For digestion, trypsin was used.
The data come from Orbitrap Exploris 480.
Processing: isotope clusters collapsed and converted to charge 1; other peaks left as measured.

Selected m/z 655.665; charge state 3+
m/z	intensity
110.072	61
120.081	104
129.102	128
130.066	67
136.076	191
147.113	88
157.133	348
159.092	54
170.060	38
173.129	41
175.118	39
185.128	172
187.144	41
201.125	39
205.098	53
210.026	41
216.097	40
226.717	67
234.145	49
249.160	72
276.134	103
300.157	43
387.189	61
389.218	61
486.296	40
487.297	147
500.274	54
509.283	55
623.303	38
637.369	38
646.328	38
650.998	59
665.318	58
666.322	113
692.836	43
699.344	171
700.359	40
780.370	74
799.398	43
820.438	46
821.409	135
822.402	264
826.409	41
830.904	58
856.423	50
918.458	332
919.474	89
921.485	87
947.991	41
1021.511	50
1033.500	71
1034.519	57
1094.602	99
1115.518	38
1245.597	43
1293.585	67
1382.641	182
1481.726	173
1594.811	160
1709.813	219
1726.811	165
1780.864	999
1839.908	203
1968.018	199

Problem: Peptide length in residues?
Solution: Residues: 18.

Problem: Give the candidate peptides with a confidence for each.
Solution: ALADLVHSHIQSNELCSK (99%)

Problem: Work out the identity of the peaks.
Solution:
- 110.072: H immonium
- 129.102: y1-H2O
- 147.113: y1
- 157.133: a2
- 185.128: b2
- 234.145: y2
- 300.157: internal-LAD
- 623.303: y11++
- 780.370: y7
- 1021.511: y9
- 1245.597: y11
- 1382.641: y12
- 1481.726: y13
- 1594.811: y14
- 1709.813: y15
- 1780.864: y16

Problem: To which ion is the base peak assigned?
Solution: m/z 1780.864 is y16: the last 16 residues (ADLVHSHIQSNELCSK), charge 1+.

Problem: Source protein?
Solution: Ferrochelatase, mitochondrial (FECH, P22830), residues 380 to 397.

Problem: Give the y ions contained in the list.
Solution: y1, y2, y7, y9, y11, y12, y13, y14, y15 and y16.